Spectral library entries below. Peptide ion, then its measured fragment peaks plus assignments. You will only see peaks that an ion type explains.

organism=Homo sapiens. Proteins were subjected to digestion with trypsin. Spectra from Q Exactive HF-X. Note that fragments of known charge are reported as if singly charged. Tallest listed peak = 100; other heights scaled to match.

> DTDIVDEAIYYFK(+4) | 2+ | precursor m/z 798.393
{201.124, 19} = DI-28 internal,
{217.082, 16} = b2,
{229.118, 6} = DI internal,
{245.077, 4} = DE internal,
{298.206, 21} = y2,
{314.098, 63} = b3-18,
{316.114, 14} = DEA internal,
{327.134, 7} = YY internal,
{332.109, 100} = b3,
{344.147, 3} = VDE internal,
{415.182, 9} = VDEA internal,
{417.199, 19} = a4,
{429.197, 13} = DEAI internal,
{445.193, 22} = b4,
{461.270, 28} = y3,
{544.261, 4} = b5,
{624.334, 38} = y4,
{737.417, 11} = y5,
{808.455, 16} = y6,
{919.479, 4} = y7-18,
{937.496, 17} = y7,
{1052.525, 66} = y8,
{1151.592, 93} = y9,
{1264.675, 11} = y10,
{1379.703, 12} = y11
Confidence: 99%

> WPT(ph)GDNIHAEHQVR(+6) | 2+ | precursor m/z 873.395
{284.138, 4} = b2,
{441.737, 4} = y7(2+),
{545.326, 7} = y4,
{555.301, 8} = y9(2+),
{632.818, 5} = y11-17(2+),
{731.367, 19} = y13-98(2+),
{745.409, 23} = y6,
{882.467, 27} = y7,
{995.546, 6} = y8,
{1109.595, 6} = y9,
{1364.682, 100} = y12-98
Confidence: 99%